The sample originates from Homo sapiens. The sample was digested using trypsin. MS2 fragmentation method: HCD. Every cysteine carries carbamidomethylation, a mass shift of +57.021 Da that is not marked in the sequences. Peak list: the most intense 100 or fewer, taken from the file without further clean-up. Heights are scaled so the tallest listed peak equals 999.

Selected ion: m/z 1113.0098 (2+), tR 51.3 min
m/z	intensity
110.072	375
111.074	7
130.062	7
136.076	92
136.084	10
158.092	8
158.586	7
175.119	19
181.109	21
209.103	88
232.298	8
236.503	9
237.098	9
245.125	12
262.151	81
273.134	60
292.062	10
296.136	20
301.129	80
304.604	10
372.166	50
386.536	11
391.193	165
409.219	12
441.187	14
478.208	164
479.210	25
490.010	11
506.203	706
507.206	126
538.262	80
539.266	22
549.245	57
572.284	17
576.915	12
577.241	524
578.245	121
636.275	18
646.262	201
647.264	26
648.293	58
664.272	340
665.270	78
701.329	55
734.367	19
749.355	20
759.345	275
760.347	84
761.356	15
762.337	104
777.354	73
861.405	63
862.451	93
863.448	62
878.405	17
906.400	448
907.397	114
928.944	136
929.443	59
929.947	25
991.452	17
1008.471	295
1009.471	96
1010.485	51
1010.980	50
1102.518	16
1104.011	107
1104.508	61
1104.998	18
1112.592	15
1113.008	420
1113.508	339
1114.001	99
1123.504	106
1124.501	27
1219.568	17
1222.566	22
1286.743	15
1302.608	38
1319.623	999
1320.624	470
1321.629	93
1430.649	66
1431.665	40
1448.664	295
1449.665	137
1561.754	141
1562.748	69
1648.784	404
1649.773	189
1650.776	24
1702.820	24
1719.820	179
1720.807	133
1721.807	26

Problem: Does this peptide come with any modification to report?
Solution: Yes; acetylation on the N-terminus.

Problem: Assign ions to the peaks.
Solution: 1319.623 is y12 | 506.203 is b3 | 577.241 is b4 | 1320.624 is y12 13C | 906.400 is b7 | 1113.008 is p^2 | 110.072 is imm H | 664.272 is b5 | 1113.508 is p^2 13C | 1008.471 is y9 | 1448.664 is y13 | 759.345 is b6-H2O | 646.262 is b5-H2O | 1719.820 is b15 | 391.193 is y3 | 478.208 is a3 | 1561.754 is y14 | 1449.665 is y13 13C | 928.944 is y17^2 | 507.206 is b3 13C | 578.245 is b4 13C | 907.397 is b7 13C | 1104.011 is p-H2O^2 | 1123.504 is y10 | 762.337 is y7 | 1114.001 is p^2 13C2 | 1009.471 is y9 13C | 1321.629 is y12 13C2 | 136.076 is imm Y | 209.103 is HA internal | 760.347 is b6-H2O 13C | 262.151 is y2 | 301.129 is YH internal | 665.270 is b5 13C | 777.354 is b6 | 1562.748 is y14 13C | 1430.649 is y13-H2O | 861.405 is y8 | 1104.508 is p-H2O^2 13C | 273.134 is YH-CO internal | 929.443 is y17^2 13C | 648.293 is y6 | 549.245 is a4 | 372.166 is YHA internal | 1302.608 is y12-NH3 | 1124.501 is y10 13C | 647.264 is b5-H2O 13C | 479.210 is a3 13C | 929.947 is y17^2 13C2 | 1222.566 is y11 | 181.109 is HA-CO internal | 296.136 is HAS internal | 175.119 is y1 | 636.275 is a5 | 878.405 is a7 | 991.452 is y9-NH3 | 1102.518 is b9 | 761.356 is b6-H2O 13C2 | 245.125 is y2-NH3 | 409.219 is HASL internal | 158.092 is y1-NH3 | 111.074 is imm H 13C

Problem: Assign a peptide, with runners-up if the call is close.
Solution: (+42.01)-YYHASLEPVDFVNAADESR (99%)

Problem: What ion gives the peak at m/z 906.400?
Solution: The ion observed at m/z 906.400 is b7. It represents the first 7 residues (YYHASLE), charge 1+.

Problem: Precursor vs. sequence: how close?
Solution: The calculated value is m/z 1113.0109, and the resulting error is -1.0 ppm.